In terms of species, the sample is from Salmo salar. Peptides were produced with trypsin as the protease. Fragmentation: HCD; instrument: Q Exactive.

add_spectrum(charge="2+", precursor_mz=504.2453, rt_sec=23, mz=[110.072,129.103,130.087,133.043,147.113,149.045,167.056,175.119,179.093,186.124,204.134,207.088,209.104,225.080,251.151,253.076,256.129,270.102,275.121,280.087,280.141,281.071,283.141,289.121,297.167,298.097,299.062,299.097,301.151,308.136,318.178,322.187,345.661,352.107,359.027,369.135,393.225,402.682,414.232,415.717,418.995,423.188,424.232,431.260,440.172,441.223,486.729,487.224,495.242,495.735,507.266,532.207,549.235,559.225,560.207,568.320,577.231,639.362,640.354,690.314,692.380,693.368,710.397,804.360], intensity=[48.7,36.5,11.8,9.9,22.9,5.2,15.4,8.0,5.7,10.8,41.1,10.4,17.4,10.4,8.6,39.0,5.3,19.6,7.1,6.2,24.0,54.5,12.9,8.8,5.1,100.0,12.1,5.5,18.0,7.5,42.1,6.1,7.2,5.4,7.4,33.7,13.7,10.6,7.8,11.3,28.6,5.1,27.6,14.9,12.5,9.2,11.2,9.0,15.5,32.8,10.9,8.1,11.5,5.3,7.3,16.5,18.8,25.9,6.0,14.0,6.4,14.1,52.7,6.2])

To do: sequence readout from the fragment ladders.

The precursor appears at m/z 504.2453 with charge 2+; its neutral mass is 1006.476 Da.

y-ion ladder, read starting at the C-terminus, from H2O plus a proton (19.018):
y1 147.113: +128.095 = K
y2 204.134: +57.021 = G
y3 318.178: +114.044 = N
y4 431.260: +113.082 = L/I
y5 568.320: +137.060 = H
y6 639.362: +71.042 = A
y7 710.397: +71.035 = A
MH+ exceeds the last y ion by 297.09, corresponding to a gap (could be C(+57.02) + H, in either order)

With a proton (1.007) as the starting point, the b ladder from the N-terminus reads:
b2 298.097: +297.090 = a gap (could be C(+57.02) + H, in either order)
b3 369.135: +71.038 = A
b4 440.172: +71.037 = A
b5 577.231: +137.059 = H
b6 690.314: +113.083 = L/I
b7 804.360: +114.046 = N
From the final b ion to the whole peptide (MH+ minus water): 185.11 = a gap (could be G + K, in either order)

What the steps support is [297.090]AAHLNGK; they leave the rest open. L is written for L/I.

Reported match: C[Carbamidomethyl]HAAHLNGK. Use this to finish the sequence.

C[Carbamidomethyl]H accounts for the 297.090 gap (calc. 297.090).
Total: 1006.477 Da calculated, 1006.476 Da from the precursor.

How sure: 0.99
Annotated peaks:
b2 298.097
y7 710.397
H immonium 110.072
y3 318.178
y2 204.134
y1-H2O 129.103
b3 369.135
precursor-NH3^2+ 495.735
y8^2+ 424.232
y6 639.362
internal-HAA 280.141
y1 147.113
a2 270.102
b5 577.231
y3-NH3 301.151
internal-HA 209.104
y5 568.320
precursor-H2O^2+ 495.242
y4 431.260
y7-NH3 693.368
b6 690.314
internal-AAHL 393.225
b4 440.172
y1-NH3 130.087
a5 549.235
y8-NH3^2+ 415.717
y2-H2O 186.124
b7^2+ 402.682
a1 133.043
b5^2+ 289.121
internal-HL 251.151
y4-NH3 414.232
b6^2+ 345.661
b7 804.360
b2-H2O 280.087
internal-AHL 322.187
b5-H2O 559.225